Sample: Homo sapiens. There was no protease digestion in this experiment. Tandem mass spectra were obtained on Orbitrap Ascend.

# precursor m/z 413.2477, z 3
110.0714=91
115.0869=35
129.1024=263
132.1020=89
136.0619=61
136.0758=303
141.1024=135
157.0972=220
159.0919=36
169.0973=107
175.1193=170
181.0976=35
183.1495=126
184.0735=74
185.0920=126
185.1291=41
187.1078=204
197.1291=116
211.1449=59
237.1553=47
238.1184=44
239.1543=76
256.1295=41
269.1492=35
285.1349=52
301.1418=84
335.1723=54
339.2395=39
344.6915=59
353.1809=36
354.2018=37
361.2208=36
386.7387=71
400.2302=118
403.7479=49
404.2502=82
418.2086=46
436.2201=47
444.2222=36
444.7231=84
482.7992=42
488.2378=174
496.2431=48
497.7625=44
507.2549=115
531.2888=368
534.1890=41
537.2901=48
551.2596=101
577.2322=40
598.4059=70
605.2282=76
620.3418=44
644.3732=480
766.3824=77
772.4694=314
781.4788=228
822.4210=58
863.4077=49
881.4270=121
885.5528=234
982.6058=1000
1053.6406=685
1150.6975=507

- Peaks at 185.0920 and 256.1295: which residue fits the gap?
  The match is alanine (A): gap 71.0375, residue mass 71.0371.

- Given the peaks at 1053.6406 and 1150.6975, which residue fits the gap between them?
  The residue matching the gap of 97.0569 is proline (P), residue mass 97.0528.

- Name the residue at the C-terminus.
  A, alanine.

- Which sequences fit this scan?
  SPAPLKLSRTPA, probability 99%

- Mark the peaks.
  157.0972 a2+ | 169.0973 y2-H2O+ | 183.1495 PL-CO internal | 185.0920 b2+ | 187.1078 y2+ | 211.1449 PL internal | 238.1184 b3-H2O+ | 256.1295 b3+ | 335.1723 b4-H2O+ | 339.2395 PLK internal | 353.1809 b4+ | 386.7387 y7++ | 482.7992 y9-H2O++ | 531.2888 y5+ | 644.3732 y6+ | 772.4694 y7+ | 885.5528 y8+ | 982.6058 y9+ | 1053.6406 y10+ | 1150.6975 y11+

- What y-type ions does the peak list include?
  y2, y5, y6, y7, y8, y9, y10 and y11.

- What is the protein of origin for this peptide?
  Spondin-1 (SPON1, Q9HCB6), residues 4 to 15.

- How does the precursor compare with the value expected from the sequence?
  Theoretical m/z 413.2470; mass error +1.8 ppm.